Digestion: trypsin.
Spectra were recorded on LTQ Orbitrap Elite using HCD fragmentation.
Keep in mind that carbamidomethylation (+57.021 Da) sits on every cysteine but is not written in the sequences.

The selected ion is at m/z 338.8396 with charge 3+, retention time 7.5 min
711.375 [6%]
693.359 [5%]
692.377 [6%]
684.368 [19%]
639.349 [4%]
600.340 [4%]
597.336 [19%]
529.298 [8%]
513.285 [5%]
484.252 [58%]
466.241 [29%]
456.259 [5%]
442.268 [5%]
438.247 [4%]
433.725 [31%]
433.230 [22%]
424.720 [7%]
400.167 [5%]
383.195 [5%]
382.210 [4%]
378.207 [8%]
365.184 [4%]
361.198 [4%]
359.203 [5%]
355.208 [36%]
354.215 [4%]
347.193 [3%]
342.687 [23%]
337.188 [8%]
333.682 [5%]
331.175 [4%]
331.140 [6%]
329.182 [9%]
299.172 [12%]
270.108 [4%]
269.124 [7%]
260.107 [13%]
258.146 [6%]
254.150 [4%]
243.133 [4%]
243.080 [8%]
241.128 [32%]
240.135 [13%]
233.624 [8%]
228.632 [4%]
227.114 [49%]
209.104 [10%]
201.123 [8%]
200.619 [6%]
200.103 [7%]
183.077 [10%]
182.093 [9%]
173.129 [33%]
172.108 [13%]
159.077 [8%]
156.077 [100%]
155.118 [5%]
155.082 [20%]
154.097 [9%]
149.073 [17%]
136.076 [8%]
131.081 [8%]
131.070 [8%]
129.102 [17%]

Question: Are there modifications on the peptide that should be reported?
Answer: None to report.

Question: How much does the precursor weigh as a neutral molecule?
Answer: Using (m/z − 1.00728) × 3, the mass is 1013.497 Da.

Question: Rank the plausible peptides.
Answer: MQASIEKAH
Posterior probability: 99%

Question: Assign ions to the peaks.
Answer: 131.081 [int(AS-CO)]; 156.077 [y1]; 159.077 [int(AS)]; 172.108 [int(QA-CO)]; 173.129 [int(SI-CO)]; 200.103 [int(QA)]; 201.123 [int(SI)]; 209.104 [y2-H2O]; 227.114 [y2]; 233.624 [y4-H2O²⁺]; 240.135 [int(EK-H2O)]; 243.080 [b2-NH3]; 243.133 [int(IE)]; 258.146 [int(EK)]; 260.107 [b2]; 299.172 [y5²⁺]; 329.182 [int(EKA)]; 331.140 [b3]; 333.682 [y6-H2O²⁺]; 342.687 [y6²⁺]; 355.208 [y3]; 378.207 [y7²⁺]; 400.167 [b4-H2O]; 433.230 [y8-H2O²⁺]; 433.725 [y8-NH3²⁺]; 442.268 [int(IEKA)]; 466.241 [y4-H2O]; 484.252 [y4]; 597.336 [y5]; 684.368 [y6]

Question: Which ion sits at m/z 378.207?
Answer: The signal at m/z 378.207 corresponds to y7²⁺, namely the last 7 residues (ASIEKAH), charge 2+.

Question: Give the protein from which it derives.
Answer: Nucleophosmin (Npm1, Q5BL09), residues 249 to 257.

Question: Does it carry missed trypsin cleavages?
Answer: 1 missed: after K7.